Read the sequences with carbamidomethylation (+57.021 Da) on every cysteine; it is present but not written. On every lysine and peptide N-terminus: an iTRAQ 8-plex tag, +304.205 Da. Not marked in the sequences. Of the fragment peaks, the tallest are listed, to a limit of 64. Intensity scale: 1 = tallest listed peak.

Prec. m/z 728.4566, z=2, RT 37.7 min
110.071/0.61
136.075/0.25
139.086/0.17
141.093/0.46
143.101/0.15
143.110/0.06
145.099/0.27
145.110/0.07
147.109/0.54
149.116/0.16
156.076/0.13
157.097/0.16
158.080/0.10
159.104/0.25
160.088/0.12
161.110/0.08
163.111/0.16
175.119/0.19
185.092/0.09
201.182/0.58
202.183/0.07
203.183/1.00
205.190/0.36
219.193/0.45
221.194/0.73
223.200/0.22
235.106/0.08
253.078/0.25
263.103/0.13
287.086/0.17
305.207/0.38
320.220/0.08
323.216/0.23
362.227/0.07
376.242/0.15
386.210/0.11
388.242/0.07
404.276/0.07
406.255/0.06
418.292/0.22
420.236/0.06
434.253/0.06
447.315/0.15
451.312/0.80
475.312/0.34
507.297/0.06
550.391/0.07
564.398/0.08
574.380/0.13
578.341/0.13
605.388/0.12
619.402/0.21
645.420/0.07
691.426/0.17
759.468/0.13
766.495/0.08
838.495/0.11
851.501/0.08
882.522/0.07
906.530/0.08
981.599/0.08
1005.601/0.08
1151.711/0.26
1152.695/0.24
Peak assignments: b1+ = 362.23; y4++ = 406.26; y1+ = 451.31; y2+ = 550.39; b4+ = 645.42; b5+ = 759.47; b6+ = 906.53; b7+ = 1005.60
Interpretation: GVAINFVK
Probability: 85%
Other candidates: GVIANFVK 5%
The order of two neighbouring residues is in doubt.
Modifications: only the fixed ones
Formula: C54[13C]14H114N16[15N]2O16
Calculated mass: 1454.9071 Da
Error: -5.8 ppm
Cleavages seen: 5 of 7
From protein: RNA helicase (C7M84_018796, A0A423SGL7)
Species: Penaeus vannamei
Measured neutral mass: 1454.899 Da

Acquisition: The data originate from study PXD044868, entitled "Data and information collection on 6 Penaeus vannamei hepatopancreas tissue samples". In terms of species, the sample is from Penaeus vannamei. Experimental condition: material: hepatopancreas; treatment: white spot syndrome virus infection; time: 12 h post infection. The digesting enzyme was trypsin. The mass spectrometer was Q Exactive HF.